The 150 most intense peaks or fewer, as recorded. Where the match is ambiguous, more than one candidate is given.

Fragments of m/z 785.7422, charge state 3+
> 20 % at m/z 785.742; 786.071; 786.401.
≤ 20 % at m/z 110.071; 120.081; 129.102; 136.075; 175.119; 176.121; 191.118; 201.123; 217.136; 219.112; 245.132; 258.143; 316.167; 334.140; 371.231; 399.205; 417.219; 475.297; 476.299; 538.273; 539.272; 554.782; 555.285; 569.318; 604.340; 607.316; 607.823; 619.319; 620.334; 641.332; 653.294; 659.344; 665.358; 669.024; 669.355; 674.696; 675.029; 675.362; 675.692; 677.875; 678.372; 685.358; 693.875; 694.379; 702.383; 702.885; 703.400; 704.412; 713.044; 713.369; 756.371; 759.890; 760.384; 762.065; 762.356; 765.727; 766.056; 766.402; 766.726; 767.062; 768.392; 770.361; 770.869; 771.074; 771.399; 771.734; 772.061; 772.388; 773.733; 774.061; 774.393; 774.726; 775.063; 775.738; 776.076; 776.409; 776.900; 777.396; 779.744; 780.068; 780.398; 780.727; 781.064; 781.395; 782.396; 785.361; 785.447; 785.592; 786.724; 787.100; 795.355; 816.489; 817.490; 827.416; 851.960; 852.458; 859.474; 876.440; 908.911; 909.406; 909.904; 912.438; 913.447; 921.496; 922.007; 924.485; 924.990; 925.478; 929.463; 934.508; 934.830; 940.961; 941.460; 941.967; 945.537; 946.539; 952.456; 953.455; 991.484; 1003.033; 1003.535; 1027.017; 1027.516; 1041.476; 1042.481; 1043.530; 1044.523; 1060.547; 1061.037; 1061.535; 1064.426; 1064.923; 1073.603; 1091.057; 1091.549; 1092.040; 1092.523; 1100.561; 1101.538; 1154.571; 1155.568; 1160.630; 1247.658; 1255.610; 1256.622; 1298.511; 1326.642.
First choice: AFDYRAIDRSSQEIVETAKR (99%)
Matched intensity: 84%
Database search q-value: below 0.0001
Taxon: Akkermansia muciniphila
Residues the ladder does not order: Y4-R5, A6-I7
Explained peaks: 120.081 imm. F, 136.075 imm. Y, 175.119 y1, 176.121 y1 iso1, 191.118 a2, 219.112 b2, 334.140 b3, 475.297 y4, 476.299 y4 iso1, 554.782 b9 2+, 555.285 b9 2+ iso1, 604.340 y5, 653.294 b5, 674.696 y17 3+, 675.029 y17 3+ iso1, 675.362 y17 3+ iso2, 675.692 y17 3+ iso3, 693.875 y12-NH3 2+, 694.379 y12-NH3 2+ iso1, 702.383 y12 2+, 702.885 y12 2+ iso1, 703.400 y6, 759.890 y13 2+, 762.065 y19 3+, 770.361 b13 2+, 770.869 b13 2+ iso1, 779.744 precursor-H2O 3+, 780.068 precursor-NH3 3+, 780.398 precursor-NH3 3+ iso1, 780.727 precursor-NH3 3+ iso2, 781.064 precursor-NH3 3+ iso3, 785.742 precursor 3+, 786.071 precursor 3+ iso1, 786.401 precursor 3+ iso2, 816.489 y7, 817.490 y7 iso1, 851.960 y15 2+, 852.458 y15 2+ iso1, 876.440 b15 2+, 921.496 y16-NH3 2+, 940.961 b16 2+, 941.460 b16 2+ iso1, 941.967 b16 2+ iso2, 945.537 y8, 946.539 y8 iso1, 952.456 b8, 953.455 b8 iso1, 991.484 b17 2+, 1003.033 y17-NH3 2+, 1003.535 y17-NH3 2+ iso1, 1027.017 b18 2+, 1027.516 b18 2+ iso1, 1060.547 y18-NH3 2+, 1073.603 y9, 1091.057 b19 2+, 1160.630 y10, 1247.658 y11

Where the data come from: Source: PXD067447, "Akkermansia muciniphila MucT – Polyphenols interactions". Sample species: Akkermansia muciniphila ATCC BAA-835. The peptides come from proteins digested with trypsin. For these measurements the instrument was Orbitrap Exploris 480 and fragmentation was done by HCD.